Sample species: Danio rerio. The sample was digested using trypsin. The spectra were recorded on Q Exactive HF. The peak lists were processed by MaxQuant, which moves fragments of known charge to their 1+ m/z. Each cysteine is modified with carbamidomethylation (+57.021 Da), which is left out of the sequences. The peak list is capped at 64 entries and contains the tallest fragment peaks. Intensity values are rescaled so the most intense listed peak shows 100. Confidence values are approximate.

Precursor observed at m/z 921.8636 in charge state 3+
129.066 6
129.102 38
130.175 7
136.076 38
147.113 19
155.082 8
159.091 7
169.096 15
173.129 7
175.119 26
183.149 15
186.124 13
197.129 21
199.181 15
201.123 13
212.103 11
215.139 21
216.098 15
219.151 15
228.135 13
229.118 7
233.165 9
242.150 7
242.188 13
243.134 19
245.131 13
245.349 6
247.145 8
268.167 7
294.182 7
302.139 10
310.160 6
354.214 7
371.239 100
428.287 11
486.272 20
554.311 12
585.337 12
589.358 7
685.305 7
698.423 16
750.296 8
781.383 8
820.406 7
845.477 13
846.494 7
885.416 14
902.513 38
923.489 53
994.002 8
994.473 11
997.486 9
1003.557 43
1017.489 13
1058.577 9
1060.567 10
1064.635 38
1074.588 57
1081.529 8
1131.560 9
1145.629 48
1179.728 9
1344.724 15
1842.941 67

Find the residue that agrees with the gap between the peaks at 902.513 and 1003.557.
The gap equals 101.044 and corresponds to threonine (T), which has a residue mass of 101.048.

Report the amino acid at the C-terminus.
Arginine, written R.

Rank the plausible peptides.
EILKPEIAIGLLEAQAATGFIVDPVR
Assignment confidence: 99%

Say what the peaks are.
- y1, 175.12
- y3(2+), 186.12
- internal-PV, 197.13
- a2, 215.14
- internal-AIG, 242.15
- internal-LK, 242.19
- b2, 243.13
- y3-NH3, 354.21
- y3, 371.24
- y4, 486.27
- y5, 585.34
- b11(2+), 589.36
- y6, 698.42
- y7, 845.48
- y8, 902.51
- y9, 1003.56
- b10, 1064.64
- y10, 1074.59
- y11, 1145.63
- y13, 1344.72